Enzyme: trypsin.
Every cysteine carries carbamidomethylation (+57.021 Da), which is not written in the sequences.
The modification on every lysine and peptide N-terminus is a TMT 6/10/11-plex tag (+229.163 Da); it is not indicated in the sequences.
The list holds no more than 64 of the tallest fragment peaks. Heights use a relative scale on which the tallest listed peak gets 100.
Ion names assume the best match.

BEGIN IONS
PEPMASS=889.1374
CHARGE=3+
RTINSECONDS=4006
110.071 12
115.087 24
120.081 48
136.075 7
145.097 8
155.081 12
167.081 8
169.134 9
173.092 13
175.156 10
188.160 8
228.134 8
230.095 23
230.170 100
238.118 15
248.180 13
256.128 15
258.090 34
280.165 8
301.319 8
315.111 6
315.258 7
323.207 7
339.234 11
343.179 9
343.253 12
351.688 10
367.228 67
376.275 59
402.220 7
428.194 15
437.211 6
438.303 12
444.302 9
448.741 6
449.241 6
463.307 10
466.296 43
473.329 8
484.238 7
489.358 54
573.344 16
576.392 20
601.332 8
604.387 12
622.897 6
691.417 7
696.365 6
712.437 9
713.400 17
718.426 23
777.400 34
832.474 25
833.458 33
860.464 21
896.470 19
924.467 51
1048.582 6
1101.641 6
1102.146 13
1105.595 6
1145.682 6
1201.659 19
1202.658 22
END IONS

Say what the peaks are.
y1+ = 376.275, y2+ = 489.358, y3+ = 604.387, y4+ = 718.426, y5+ = 833.458, y9+ = 1201.659, y9++ = 601.332, b1+ = 343.253, b2+ = 444.302, b3+ = 573.344, b5+ = 777.400, b6+ = 924.467, b5-CH4SO+ = 713.400, b6-CH4SO+ = 860.464, a1+ = 315.258, a6+ = 896.470, internal PGT-H2O = 238.118, internal PGT = 256.128, internal PCIG = 428.194, internal PGTID = 484.238, immonium F = 120.081, cleaved tag = 230.170, y9+ M+1 = 1202.658

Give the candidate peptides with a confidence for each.
LTEM[Oxidation]GFPCIGLPGTIDNDIK (0.99)

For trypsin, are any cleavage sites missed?
None present.

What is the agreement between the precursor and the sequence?
The calculated m/z is 889.1376, so the error is -0.2 ppm.